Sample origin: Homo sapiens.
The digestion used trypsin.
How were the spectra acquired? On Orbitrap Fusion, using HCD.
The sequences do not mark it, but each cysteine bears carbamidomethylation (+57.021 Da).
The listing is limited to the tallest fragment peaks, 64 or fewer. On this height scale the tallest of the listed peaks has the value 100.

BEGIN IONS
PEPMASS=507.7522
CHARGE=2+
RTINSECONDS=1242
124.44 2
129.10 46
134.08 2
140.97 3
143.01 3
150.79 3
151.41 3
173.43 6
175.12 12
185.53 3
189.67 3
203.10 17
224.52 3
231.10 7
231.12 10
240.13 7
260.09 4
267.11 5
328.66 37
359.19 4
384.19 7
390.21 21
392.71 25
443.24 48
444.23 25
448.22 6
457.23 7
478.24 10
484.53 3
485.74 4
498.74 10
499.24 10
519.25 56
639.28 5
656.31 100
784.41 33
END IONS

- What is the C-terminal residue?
  It is arginine (R).

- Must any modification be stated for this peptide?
  The answer is no.

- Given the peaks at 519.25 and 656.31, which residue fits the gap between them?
  Between the peaks lies a gap of 137.06, matching histidine (H), for which the residue mass is 137.06.

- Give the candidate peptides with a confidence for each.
  TEKHESQR
Certainty: 99%
Other possibilities: none

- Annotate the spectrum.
  175.12 y1, 390.21 y3, 519.25 y4, 656.31 y5, 328.66 y5 2+, 784.41 y6, 392.71 y6 2+, 457.23 y7 2+, 231.10 b2, 359.19 b3, 639.28 y5-NH3, 384.19 y6-NH3 2+, 448.22 y7-H2O 2+, 478.24 b4-H2O, 203.10 a2, 498.74 p-H2O 2+, 499.24 p-NH3 2+, 267.11 int(HE)

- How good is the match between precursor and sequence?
  The theoretical value, m/z 507.7518, yields a relative error of +0.8 ppm.

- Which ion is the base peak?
  m/z 656.31 is y5: the last 5 residues (HESQR), charge 1+.

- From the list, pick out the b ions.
  b2 and b3.